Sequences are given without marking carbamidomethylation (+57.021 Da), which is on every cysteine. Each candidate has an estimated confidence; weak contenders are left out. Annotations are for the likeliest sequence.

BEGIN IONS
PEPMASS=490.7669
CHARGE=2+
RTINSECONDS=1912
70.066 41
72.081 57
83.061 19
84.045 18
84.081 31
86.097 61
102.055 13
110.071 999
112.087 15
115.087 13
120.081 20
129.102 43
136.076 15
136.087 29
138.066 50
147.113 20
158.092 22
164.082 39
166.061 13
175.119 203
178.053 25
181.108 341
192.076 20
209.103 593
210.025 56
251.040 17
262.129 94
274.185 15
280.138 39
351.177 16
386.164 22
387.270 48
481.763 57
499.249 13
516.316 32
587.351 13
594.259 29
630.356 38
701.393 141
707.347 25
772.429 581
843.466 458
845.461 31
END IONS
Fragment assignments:
- 175.119: y1+
- 274.185: y2+
- 387.270: y3+
- 516.316: y4+
- 630.356: y5+
- 701.393: y6+
- 772.429: y7+
- 843.466: y8+
- 209.103: b2+
- 280.138: b3+
- 351.177: b4+
- 594.259: b6+
- 707.347: b7+
- 158.092: y1-NH3+
- 262.129: b3-H2O+
- 181.108: a2+
- 481.763: precursor-H2O++
- 386.164: int(AANE)
- 72.081: immonium V
- 84.045: immonium E-H2O
- 86.097: immonium L/I
- 102.055: immonium E
- 110.071: immonium H
- 112.087: immonium R-NH3
Proposed sequence: HAAANELVR 99%
PTMs: none
Theoretical neutral mass: 979.5199 Da
Precursor error: -0.7 ppm
Matched intensity: 88%
Backbone bonds with an ion: 8 of 8
Measured neutral mass: 979.519 Da
Order not shown by the fragments: none

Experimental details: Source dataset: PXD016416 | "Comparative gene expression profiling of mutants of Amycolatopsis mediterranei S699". The sample under study is from Amycolatopsis mediterranei S699. Sample details: material: cells. The peptides come from proteins digested with trypsin. Data were collected on Q Exactive.